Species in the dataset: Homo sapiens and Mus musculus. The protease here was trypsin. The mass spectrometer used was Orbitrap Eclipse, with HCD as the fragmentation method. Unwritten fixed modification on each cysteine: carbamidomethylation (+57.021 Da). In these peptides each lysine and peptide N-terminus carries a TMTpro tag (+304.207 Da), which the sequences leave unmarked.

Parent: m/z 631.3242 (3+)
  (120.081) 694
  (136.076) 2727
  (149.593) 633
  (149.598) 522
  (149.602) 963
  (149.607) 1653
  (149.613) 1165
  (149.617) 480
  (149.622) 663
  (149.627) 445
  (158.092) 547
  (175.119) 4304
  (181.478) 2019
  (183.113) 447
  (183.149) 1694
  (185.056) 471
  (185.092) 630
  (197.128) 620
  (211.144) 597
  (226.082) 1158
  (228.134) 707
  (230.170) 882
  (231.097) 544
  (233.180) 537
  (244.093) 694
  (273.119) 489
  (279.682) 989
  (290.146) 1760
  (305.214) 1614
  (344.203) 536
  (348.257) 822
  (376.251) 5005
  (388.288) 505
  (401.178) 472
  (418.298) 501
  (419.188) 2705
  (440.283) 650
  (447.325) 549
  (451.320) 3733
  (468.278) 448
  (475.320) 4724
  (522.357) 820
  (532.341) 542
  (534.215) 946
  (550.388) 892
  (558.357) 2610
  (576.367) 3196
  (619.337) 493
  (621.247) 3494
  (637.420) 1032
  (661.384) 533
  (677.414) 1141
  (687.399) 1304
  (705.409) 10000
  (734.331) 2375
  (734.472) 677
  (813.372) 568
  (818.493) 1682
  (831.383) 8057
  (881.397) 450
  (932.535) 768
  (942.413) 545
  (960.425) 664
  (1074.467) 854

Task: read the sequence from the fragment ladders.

The precursor sits at m/z 631.3242 with charge 3+, so the neutral mass is 1890.951 Da.

The y ladder begins at 19.018 (water plus a proton) and is read from the C-terminus:
y1 175.119: +156.101 = R
y2 290.146: +115.027 = D
y3 419.188: +129.042 = E
y4 534.215: +115.027 = a gap consistent with D
y5 621.247: +87.032 = S
y6 734.331: +113.084 = L/I
y7 831.383: +97.052 = P
y8 960.425: +129.042 = E
y9 1074.467: +114.042 = N
Taking the last y ion from MH+ leaves 817.49 = a gap that this step does not resolve

In the b series, reading runs from the N-terminus and begins at a proton (1.007):
b1 376.251: +375.244 = A with the terminal +304.21
b2 475.320: +99.069 = V
b3 576.367: +101.047 = T
b4 705.409: +129.042 = E
b5 818.493: +113.084 = L/I
b6 932.535: +114.042 = N

These singly charged ions give only part of the sequence: AVTELNEPLS<gap 115.027>EDR. Mass does not tell L from I, so L stands for either.

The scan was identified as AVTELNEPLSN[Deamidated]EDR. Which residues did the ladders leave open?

115.027 = N[Deamidated] (calculated 115.027)
Calculated mass 1890.950 Da; observed 1890.951 Da.

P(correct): 99%
Marked peaks:
m/z 158.092: y1-NH3
m/z 175.119: y1
m/z 183.149: int. PL-CO
m/z 211.144: int. PL
m/z 226.082: int. NE-H2O
m/z 228.134: int. LN
m/z 231.097: int. TE
m/z 244.093: int. NE
m/z 273.119: y2-NH3
m/z 290.146: y2
m/z 305.214: cleaved tag
m/z 348.257: a1
m/z 376.251: b1
m/z 401.178: y3-H2O
m/z 419.188: y3
m/z 447.325: a2
m/z 475.320: b2
m/z 534.215: y4
m/z 558.357: b3-H2O
m/z 576.367: b3
m/z 621.247: y5
m/z 677.414: a4
m/z 687.399: b4-H2O
m/z 705.409: b4
m/z 734.331: y6
m/z 813.372: y7-H2O
m/z 818.493: b5
m/z 831.383: y7
m/z 932.535: b6
m/z 942.413: y8-H2O
m/z 960.425: y8
m/z 1074.467: y9